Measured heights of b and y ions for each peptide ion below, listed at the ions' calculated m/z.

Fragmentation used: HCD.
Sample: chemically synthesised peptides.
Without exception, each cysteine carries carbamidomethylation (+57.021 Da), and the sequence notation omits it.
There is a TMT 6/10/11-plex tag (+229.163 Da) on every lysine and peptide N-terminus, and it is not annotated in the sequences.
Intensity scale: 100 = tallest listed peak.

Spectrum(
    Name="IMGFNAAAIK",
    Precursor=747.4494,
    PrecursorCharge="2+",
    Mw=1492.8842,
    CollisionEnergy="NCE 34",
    mz_array=np.array([343.2543, 376.2757, 474.2948, 489.3598, 531.3162, 560.3969, 631.4340, 678.3846, 702.4711, 792.4276, 816.5141, 863.4647, 934.5018, 963.5825, 1005.5389, 1020.6039, 1118.6229, 1151.6444]),
    intensity_array=np.array([89, 100, 39, 40, 33, 40, 32, 25, 22, 47, 23, 40, 47, 9, 46, 26, 22, 37]),
    ann=["b1", "y1", "b2", "y2", "b3", "y3", "y4", "b4", "y5", "b5", "y6", "b6", "b7", "y7", "b8", "y8", "b9", "y9"]
)

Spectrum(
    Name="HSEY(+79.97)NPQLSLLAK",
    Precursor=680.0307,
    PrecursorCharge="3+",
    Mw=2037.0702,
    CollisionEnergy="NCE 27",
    mz_array=np.array([376.2757, 437.3022, 447.3128, 470.6918, 519.2182, 549.8578, 560.3969, 583.2475, 639.7895, 673.4810, 683.3055, 739.8475, 760.5130, 796.3896, 826.3334, 873.5970, 940.3763, 1165.4877]),
    intensity_array=np.array([52, 2, 73, 13, 12, 11, 62, 100, 48, 19, 14, 3, 40, 4, 3, 18, 33, 5]),
    ann=["y1", "y6(2+)", "y2", "b5(2+)", "b6(2+)", "y8(2+)", "y3", "b7(2+)", "b8(2+)", "y4", "b9(2+)", "b10(2+)", "y5", "b11(2+)", "b4", "y6", "b5", "b7"]
)

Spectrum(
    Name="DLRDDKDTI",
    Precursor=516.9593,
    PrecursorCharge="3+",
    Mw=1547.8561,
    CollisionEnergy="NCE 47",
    mz_array=np.array([132.1019, 233.1496, 307.6948, 345.1971, 365.2083, 422.7217, 458.2812, 546.2983, 602.8404, 705.4344, 844.4362, 935.4883]),
    intensity_array=np.array([10, 4, 8, 100, 15, 40, 21, 12, 11, 4, 11, 4]),
    ann=["y1", "y2", "b3(2+)", "b1", "b4(2+)", "b5(2+)", "b2", "y7(2+)", "y8(2+)", "y4", "b5", "y6"]
)

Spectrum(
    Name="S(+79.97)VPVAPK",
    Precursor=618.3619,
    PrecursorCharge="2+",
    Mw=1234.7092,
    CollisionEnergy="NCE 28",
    mz_array=np.array([370.7470, 376.2757, 397.1686, 473.3285, 496.2370, 544.3656, 643.4340, 692.3582, 740.4868, 763.3953, 839.5552]),
    intensity_array=np.array([3, 7, 51, 77, 22, 27, 4, 9, 100, 16, 19]),
    ann=["y5(2+)", "y1", "b1", "y2", "b2", "y3", "y4", "b4", "y5", "b5", "y6"]
)

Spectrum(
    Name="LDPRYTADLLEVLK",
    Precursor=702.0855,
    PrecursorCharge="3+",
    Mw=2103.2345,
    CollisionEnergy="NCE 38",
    mz_array=np.array([343.2543, 376.2757, 458.2812, 489.3598, 581.3087, 588.4282, 637.8508, 694.3928, 717.4708, 758.9141, 808.4483, 823.9875, 830.5549, 943.6389]),
    intensity_array=np.array([4, 11, 100, 11, 11, 8, 3, 4, 7, 7, 2, 83, 3, 8]),
    ann=["b1", "y1", "b2", "y2", "b8(2+)", "y3", "b9(2+)", "b10(2+)", "y4", "b11(2+)", "b12(2+)", "y12(2+)", "y5", "y6"]
)

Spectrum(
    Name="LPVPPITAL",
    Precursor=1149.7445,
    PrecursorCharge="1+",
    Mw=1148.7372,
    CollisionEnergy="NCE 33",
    mz_array=np.array([343.2543, 440.3070, 514.3235, 539.3754, 611.3763, 636.4282, 807.4974, 846.5651, 947.6127, 1018.6498]),
    intensity_array=np.array([33, 13, 4, 66, 100, 3, 5, 3, 2, 2]),
    ann=["b1", "b2", "y5", "b3", "y6", "b4", "y8", "b6", "b7", "b8"]
)

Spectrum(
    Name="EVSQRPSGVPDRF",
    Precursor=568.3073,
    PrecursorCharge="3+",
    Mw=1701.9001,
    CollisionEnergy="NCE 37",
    mz_array=np.array([166.0863, 267.6372, 322.1874, 359.2128, 415.2401, 437.7245, 458.2812, 534.2671, 535.7932, 545.3132, 585.3275, 623.3204, 633.3355, 672.8546, 673.3718, 691.3673, 777.3890, 874.4418]),
    intensity_array=np.array([8, 2, 55, 18, 48, 8, 22, 20, 15, 20, 45, 5, 2, 12, 22, 100, 10, 48]),
    ann=["y1", "y4(2+)", "y2", "b1", "b5(2+)", "y8(2+)", "b2", "y4", "b8(2+)", "b3", "b9(2+)", "y11(2+)", "y5", "y12(2+)", "b4", "b11(2+)", "y7", "y8"]
)